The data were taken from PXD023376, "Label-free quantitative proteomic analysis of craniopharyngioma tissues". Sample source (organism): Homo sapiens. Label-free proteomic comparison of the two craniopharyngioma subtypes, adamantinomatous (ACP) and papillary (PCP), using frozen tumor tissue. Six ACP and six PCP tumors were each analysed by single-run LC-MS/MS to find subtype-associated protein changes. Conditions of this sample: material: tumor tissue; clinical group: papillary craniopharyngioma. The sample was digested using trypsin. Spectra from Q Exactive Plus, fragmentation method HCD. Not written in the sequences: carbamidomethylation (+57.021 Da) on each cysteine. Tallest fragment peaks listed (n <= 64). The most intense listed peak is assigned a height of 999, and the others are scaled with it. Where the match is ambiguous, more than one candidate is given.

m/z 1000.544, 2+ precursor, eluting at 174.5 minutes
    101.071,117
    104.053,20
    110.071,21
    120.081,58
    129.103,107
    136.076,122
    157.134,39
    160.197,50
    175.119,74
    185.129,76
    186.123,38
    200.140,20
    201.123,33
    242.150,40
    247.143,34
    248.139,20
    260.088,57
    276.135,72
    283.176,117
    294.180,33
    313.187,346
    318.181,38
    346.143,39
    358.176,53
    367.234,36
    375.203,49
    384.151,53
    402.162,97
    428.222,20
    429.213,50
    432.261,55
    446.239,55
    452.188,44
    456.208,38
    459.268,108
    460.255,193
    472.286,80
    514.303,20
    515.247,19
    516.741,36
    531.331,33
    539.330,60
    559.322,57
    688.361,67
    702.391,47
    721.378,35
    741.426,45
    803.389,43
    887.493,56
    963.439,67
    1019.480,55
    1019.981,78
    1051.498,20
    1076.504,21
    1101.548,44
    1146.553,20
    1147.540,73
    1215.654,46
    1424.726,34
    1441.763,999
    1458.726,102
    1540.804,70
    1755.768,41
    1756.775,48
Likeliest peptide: ALQFVPETQVSLLDNGLR (prob. 90%)
Mods: none
Formula: C89H146N24O28
Monoisotopic mass: 1999.0738 Da
Intensity explained: 55%
Cleavages seen: 8 of 17
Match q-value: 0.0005
Protein match: Cytochrome b-c1 complex subunit 1, mitochondrial (UQCRC1, P31930)
Position in protein: 41-58
Species: Homo sapiens
Neutral mass: 1999.073 Da
Cleavage: one end was not made by the enzyme
Labelled peaks:
    101.071,117 imm. Q
    104.053,20 ?
    110.071,21 ?
    120.081,58 imm. F
    129.103,107 ?
    136.076,122 ?
    157.134,39 a2+
    160.197,50 ?
    175.119,74 y1+
    185.129,76 b2+
    186.123,38 ?
    200.140,20 ?
    201.123,33 int(SL)
    242.150,40 int(LQ)
    247.143,34 int(FV)
    248.139,20 int(QF-CO)
    260.088,57 ?
    276.135,72 int(QF)
    283.176,117 ?
    294.180,33 ?
    313.187,346 b3+
    318.181,38 ?
    346.143,39 ?
    358.176,53 ?
    367.234,36 ?
    375.203,49 int(QFV)
    384.151,53 ?
    402.162,97 ?
    428.222,20 ?
    429.213,50 ?
    432.261,55 a4+
    446.239,55 ?
    452.188,44 ?
    456.208,38 int(PETQ)
    459.268,108 y4+
    460.255,193 b4+
    472.286,80 ?
    514.303,20 ?
    515.247,19 ?
    516.741,36 ?
    531.331,33 a5+
    539.330,60 ?
    559.322,57 b5+
    688.361,67 ?
    702.391,47 ?
    721.378,35 y13++
    741.426,45 ?
    803.389,43 ?
    887.493,56 y8+
    963.439,67 ?
    1019.480,55 ?
    1019.981,78 ?
    1051.498,20 ?
    1076.504,21 ?
    1101.548,44 ?
    1146.553,20 ?
    1147.540,73 ?
    1215.654,46 y11+
    1424.726,34 y13-NH3+
    1441.763,999 y13+
    1458.726,102 ?
    1540.804,70 ?
    1755.768,41 ?
    1756.775,48 ?